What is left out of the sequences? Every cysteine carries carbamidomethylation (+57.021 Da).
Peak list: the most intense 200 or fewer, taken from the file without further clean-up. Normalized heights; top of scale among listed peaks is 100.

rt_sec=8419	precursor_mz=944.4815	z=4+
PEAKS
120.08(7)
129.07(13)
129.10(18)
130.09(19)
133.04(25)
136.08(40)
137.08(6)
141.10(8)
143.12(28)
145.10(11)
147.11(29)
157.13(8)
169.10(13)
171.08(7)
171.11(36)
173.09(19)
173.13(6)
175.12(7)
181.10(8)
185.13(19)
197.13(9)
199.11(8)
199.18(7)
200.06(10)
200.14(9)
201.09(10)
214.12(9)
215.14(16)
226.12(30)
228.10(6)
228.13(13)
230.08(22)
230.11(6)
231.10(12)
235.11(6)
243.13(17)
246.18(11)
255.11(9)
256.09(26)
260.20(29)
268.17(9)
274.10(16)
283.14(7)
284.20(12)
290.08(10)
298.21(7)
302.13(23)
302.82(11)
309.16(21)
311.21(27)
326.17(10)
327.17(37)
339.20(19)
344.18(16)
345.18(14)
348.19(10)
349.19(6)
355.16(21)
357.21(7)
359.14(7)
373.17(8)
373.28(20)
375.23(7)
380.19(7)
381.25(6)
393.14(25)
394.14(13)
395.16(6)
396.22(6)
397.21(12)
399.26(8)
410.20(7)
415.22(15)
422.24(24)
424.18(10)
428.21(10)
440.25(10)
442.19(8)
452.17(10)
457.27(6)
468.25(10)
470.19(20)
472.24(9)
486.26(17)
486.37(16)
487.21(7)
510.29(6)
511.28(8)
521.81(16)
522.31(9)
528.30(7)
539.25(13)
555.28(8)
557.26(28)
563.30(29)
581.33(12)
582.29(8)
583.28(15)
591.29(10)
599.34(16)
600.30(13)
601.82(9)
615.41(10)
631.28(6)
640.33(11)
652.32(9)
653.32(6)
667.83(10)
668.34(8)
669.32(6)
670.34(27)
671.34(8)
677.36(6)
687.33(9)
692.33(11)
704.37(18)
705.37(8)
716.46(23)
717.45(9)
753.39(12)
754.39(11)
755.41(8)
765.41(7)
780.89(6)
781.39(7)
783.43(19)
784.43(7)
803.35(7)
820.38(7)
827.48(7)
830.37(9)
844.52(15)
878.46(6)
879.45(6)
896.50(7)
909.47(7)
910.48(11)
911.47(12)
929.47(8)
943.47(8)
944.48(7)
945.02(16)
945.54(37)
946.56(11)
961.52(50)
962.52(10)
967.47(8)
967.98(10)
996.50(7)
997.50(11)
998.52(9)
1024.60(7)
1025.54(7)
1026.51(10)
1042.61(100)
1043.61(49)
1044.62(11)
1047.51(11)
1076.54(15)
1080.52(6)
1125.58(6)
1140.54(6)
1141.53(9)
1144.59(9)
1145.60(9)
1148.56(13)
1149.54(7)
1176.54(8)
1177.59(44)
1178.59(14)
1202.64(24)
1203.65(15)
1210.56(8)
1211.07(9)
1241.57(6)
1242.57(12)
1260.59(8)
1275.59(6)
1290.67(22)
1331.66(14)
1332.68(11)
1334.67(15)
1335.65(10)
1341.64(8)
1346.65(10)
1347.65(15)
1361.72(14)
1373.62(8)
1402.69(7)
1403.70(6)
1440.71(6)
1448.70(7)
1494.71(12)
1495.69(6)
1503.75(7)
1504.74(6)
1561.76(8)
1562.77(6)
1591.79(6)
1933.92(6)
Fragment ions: y9 (1042.61), y9 isotope (1043.61), immonium Y (136.08), int. PTQ (327.17), int. PAG (226.12), y2 (260.20), y1 (147.11), int. PTQTE (557.26), int. PTQTEI (670.34), b3-H2O (256.09), immonium C(cam) (133.04), y10 (1202.64), y6 (716.46), int. TAE (302.13), b4-H2O (355.16), int. PTQ-H2O (309.16), y3 (373.28), b5-NH3 (470.19), int. QLP (339.20), y1-NH3 (130.09), y1-H2O (129.10), int. PVEHQL (704.37), y9 2+ (521.81), y4 (486.37), b3 (274.10), int. TEI (344.18), y7 (844.52), int. ITAE (415.22), y10 isotope (1203.65), b6-NH3 (583.28), a4 (345.18), b6 (600.30), y9 2nd isotope (1044.62), y5 (615.41), b18 2+ isotope (967.98), int. PVE (326.17), b7 (687.33), y9 2+ isotope (522.31), y10 2+ (601.82), int. QTEI (472.24), b18 2+ (967.47), int. PTQTEI isotope (671.34), int. PVEHQL isotope (705.37), b4 (373.17), b6-H2O (582.29), int. PAGITA (511.28), int. LSVG (357.21), precursor 4+ (944.48), y7-NH3 (827.48), y9-H2O (1024.60), int. TEIL (457.27), immonium Y isotope (137.08), b7-H2O (669.32), b18 (1933.92)
Candidate: GN[+0.9840]TVNLSVGYSHPVEHQLPAGITAECPTQTEILLK, very likely, 85%
Intensity explained: 38%; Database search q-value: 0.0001; Source protein: Large ribosomal subunit protein uL6 (rplF, B4F1J9); Measured neutral mass: 3773.897 Da; Order taken from the database: G1-T3, N5-L6, V8-L18, P19-E25, P27-T28

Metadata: Species listed for the study: Candida albicans and Proteus mirabilis HI4320. Pellets were bead-beaten in SDS lysis buffer; supernatants were concentrated on C4 SPE. Proteins were reduced, alkylated, acetone-precipitated and digested with trypsin/LysC. Nano-LC on a 50 cm C18 column, positive ESI, Q Exactive HF data-dependent Top15 HCD, label-free. Sample conditions: strain: HI4320; medium: KBM cell culture medium; treatment: none (unconditioned medium); time: 5 h. Digestion: trypsin. The instrument in this experiment was Q Exactive HF.